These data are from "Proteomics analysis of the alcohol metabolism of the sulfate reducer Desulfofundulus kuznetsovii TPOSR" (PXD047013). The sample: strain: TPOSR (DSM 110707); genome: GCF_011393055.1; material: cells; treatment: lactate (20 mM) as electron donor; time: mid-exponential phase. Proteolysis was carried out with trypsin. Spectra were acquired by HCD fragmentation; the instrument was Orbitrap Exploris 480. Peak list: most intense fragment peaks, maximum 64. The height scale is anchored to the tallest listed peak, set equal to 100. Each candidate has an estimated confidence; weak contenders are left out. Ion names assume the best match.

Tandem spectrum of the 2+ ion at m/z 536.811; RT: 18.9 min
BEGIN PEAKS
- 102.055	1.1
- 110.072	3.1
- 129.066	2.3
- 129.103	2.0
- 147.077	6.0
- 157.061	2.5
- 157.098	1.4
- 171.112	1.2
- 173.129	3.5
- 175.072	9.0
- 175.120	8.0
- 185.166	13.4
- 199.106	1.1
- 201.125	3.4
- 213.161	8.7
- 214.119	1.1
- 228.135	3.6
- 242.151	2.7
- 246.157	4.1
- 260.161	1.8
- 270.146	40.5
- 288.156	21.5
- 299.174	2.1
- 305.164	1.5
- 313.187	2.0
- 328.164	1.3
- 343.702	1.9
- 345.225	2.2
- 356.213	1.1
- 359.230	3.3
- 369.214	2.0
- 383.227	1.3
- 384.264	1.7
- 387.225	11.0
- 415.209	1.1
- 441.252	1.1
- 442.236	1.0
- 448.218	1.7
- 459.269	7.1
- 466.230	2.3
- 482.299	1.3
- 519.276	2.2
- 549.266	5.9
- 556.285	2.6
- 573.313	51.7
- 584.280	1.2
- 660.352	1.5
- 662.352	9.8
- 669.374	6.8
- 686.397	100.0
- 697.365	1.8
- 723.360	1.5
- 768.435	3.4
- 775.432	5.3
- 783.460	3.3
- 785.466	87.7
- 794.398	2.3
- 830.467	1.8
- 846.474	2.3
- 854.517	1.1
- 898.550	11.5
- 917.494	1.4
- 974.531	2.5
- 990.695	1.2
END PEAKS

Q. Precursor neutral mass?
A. 1071.607 Da, i.e. (m/z − 1.00728) × 2.

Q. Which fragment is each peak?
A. a2+ 147.077, b2-H2O+ 157.061, internal VA 171.112, internal SI-CO 173.129, b2+ 175.072, y1+ 175.120, internal IV-CO 185.166, internal SI 201.125, internal IV 213.161, internal NV 214.119, y2+ 246.157, a3+ 260.161, b3-H2O+ 270.146, b3+ 288.156, internal NNV 328.164, y6++ 343.702, y3+ 345.225, a4+ 359.230, b4-H2O+ 369.214, b4+ 387.225, y4+ 459.269, b5-H2O+ 482.299, y5-NH3+ 556.285, y5+ 573.313, y6-NH3+ 669.374, y6+ 686.397, y7-NH3+ 768.435, y7+ 785.466, y8+ 898.550

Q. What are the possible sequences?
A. SSIVLNNVAR
Chance of being right: 99%
Probably mixed in: VGAAILTSEGR, charge 2, m/z 537.30; its peaks: b2+ 157.098, b3+ 228.135, b4+ 299.174, y4+ 448.218, y5+ 549.266, y6+ 662.352, y7+ 775.432, y8+ 846.474, y10+ 974.531